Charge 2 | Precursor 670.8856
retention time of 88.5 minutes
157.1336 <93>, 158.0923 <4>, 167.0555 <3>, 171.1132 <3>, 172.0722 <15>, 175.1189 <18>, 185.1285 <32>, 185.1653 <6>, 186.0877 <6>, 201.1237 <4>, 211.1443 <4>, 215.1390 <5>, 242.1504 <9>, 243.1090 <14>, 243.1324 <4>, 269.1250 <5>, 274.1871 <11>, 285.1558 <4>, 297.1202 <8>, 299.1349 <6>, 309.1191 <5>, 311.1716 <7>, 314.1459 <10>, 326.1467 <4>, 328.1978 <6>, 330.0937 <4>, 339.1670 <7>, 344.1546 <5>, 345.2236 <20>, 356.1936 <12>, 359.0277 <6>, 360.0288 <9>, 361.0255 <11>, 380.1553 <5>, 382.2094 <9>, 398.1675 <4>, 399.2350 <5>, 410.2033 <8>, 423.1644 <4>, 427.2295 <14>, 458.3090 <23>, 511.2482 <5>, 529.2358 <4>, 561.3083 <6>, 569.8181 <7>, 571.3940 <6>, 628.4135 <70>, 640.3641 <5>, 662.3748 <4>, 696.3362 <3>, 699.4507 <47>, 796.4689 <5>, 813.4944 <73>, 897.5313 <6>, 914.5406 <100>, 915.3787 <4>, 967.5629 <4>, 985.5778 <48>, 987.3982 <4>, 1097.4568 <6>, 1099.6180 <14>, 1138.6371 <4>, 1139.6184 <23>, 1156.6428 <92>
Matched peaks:
| m/z | ion |
|---|---|
| 175.1189 | y1 |
| 274.1871 | y2 |
| 345.2236 | y3 |
| 458.3090 | y4 |
| 571.3940 | y5 |
| 628.4135 | y6 |
| 699.4507 | y7 |
| 813.4944 | y8 |
| 914.5406 | y9 |
| 985.5778 | y10 |
| 1099.6180 | y11 |
| 1156.6428 | y12 |
| 185.1285 | b2 |
| 242.1504 | b3 |
| 356.1936 | b4 |
| 427.2295 | b5 |
| 158.0923 | y1-NH3 |
| 328.1978 | y3-NH3 |
| 796.4689 | y8-NH3 |
| 967.5629 | y10-H2O |
| 1138.6371 | y12-H2O |
| 1139.6184 | y12-NH3 |
| 569.8181 | y12-H2O 2+ |
| 339.1670 | b4-NH3 |
| 410.2033 | b5-NH3 |
| 511.2482 | b6-NH3 |
| 696.3362 | b8-NH3 |
| 157.1336 | a2 |
| 399.2350 | a5 |
| 662.3748 | precursor-NH3 2+ |
| 171.1132 | int(IG) |
| 172.0722 | int(GN) |
| 186.0877 | int(NA) |
| 243.1090 | int(GNA) |
| 285.1558 | int(IGN) |
| 344.1546 | int(GNAT) |
Best candidate: AIGNATNAGLLAVR
Match probability: 0.99
Formula: C57H101N19O18; Explained intensity: 84%; Taxon: Aquifex aeolicus; Precursor neutral mass: 1339.757 Da; Cleavage: one end was not made by the enzyme; Stretches of unproven order: A1-I2

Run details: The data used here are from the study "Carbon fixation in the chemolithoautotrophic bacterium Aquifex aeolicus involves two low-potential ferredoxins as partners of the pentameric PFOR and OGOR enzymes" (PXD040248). Organism(s): Aquifex aeolicus. Conditions of this sample: strain: VF5; material: cells; medium: SME mineral medium with thiosulfate under H2/CO2; time: late exponential phase; extract: total protein extract (5% SDS), S-Trap digestion. The digestion used trypsin. Instrument: Q Exactive; fragmentation: HCD.